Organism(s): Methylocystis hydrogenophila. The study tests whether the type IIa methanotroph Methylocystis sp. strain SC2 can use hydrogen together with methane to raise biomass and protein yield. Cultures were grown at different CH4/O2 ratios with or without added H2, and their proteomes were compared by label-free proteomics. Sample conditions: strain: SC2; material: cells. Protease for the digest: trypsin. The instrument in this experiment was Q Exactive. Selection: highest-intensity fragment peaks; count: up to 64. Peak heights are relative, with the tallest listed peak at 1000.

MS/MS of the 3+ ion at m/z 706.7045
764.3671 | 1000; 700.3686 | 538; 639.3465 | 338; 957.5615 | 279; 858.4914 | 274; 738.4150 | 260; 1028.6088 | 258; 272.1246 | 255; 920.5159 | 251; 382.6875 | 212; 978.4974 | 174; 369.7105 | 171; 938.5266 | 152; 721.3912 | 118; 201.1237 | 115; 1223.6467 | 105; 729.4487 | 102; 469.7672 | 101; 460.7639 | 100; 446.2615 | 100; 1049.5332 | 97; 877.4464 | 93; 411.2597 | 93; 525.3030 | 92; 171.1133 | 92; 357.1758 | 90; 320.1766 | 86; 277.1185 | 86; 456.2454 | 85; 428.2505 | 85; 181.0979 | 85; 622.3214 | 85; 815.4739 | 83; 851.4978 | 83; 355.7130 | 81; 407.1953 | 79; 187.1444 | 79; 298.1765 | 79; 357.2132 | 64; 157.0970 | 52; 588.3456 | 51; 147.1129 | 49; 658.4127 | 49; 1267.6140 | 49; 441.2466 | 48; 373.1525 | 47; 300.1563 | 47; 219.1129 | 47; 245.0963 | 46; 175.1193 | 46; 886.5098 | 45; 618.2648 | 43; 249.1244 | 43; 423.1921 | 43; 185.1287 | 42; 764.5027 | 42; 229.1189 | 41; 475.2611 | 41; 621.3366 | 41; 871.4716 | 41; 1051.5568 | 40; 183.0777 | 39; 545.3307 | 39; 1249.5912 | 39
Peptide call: PTVINNVLSMATIPMIM[+15.9949]EK 0.50; PTVINNVLSMATIPM[+15.9949]IMEK 0.40; PTVINNVLSMATIP[+15.9949]MIMEK 0.10
The peaks do not settle the modification site.
Labelled peaks, assuming the first:
147.1129  y1
171.1133  a2
181.0979  b2-H2O
201.1237  internal TV
298.1765  b3
382.6875  y6 2+
411.2597  b4
423.1921  y3
428.2505  internal TVIN
441.2466  internal VINN
525.3030  b5
618.2648  internal PMIM[+15.9949]E
621.3366  b6-H2O
622.3214  b6-NH3
639.3465  b6
700.3686  y6-CH4SO
721.3912  b7-NH3
738.4150  b7
764.3671  y6
851.4978  b8
877.4464  y7
920.5159  b9-H2O
938.5266  b9
978.4974  y8
1049.5332  y9
1051.5568  b10-H2O
1223.6467  b12-H2O
1249.5912  y11-H2O
1267.6140  y11